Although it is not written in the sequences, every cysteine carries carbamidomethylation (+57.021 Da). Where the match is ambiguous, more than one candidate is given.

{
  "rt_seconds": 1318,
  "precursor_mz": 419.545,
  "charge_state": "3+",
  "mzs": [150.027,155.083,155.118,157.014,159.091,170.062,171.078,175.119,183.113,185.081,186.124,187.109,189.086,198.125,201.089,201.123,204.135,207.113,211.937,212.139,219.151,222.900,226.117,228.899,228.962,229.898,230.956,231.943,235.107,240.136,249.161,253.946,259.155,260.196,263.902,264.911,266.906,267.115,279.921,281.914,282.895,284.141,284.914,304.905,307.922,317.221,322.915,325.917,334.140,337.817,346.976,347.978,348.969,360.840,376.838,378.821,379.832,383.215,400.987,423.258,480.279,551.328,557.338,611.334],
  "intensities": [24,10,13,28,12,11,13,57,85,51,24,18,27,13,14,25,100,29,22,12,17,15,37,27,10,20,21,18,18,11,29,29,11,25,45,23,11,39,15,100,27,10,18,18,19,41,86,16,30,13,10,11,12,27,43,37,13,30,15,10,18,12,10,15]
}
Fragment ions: {"186.124": "y2-H2O", "187.109": "y2-NH3", "204.135": "y2", "212.139": "b2-CH4SO", "317.221": "y3", "480.279": "y4", "551.328": "y5"}
Ranked matches:
  M(ox)KETAEAYLGK (0.90)
Molecular formula: C54H89N13O19S
Calculated mass: 1255.6118 Da
Backbone bonds with an ion: 4 of 10
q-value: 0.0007
Protein match: Endoplasmic reticulum chaperone BiP (HSPA5, P11021)
Taxon: Homo sapiens
Order not fixed by the main ion series: M1-E6, G10-K11

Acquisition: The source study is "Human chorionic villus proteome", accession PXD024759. Sample species: Homo sapiens. Experimental condition: material: chorionic villus. The digesting enzyme was trypsin. The mass spectrometer was Q Exactive.